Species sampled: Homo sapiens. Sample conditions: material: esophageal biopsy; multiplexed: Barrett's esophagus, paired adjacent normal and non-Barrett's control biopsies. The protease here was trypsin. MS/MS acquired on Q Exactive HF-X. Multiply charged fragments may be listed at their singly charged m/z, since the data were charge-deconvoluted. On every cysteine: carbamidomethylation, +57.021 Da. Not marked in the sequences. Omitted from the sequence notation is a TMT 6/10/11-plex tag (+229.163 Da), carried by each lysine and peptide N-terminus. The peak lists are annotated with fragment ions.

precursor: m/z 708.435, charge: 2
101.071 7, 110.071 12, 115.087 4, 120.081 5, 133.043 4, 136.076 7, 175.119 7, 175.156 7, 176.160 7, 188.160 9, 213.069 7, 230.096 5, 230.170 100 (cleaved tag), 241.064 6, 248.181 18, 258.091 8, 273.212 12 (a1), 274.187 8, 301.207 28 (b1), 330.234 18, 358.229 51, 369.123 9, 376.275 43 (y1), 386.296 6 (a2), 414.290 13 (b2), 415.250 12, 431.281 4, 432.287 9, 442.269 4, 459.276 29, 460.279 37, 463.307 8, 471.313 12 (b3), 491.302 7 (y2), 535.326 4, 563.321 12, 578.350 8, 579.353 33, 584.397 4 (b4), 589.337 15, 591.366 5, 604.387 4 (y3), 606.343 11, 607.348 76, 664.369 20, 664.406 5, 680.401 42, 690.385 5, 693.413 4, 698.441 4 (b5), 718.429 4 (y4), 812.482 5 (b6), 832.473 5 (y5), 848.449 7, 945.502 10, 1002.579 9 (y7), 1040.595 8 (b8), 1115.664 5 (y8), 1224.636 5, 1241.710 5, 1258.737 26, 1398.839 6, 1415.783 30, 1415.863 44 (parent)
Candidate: AIGLNNLDK
Posterior probability: 0.99
Modifications: only the fixed ones | Elemental formula: C57[13C]8H112N14[15N]2O18 | Cleavages seen: 8 of 8 | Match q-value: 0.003 | Protein: Ras GTPase-activating-like protein IQGAP2 (IQGAP2, Q13576) | Species: Homo sapiens | Neutral mass: 1414.855 Da | Termini: one end was not made by the enzyme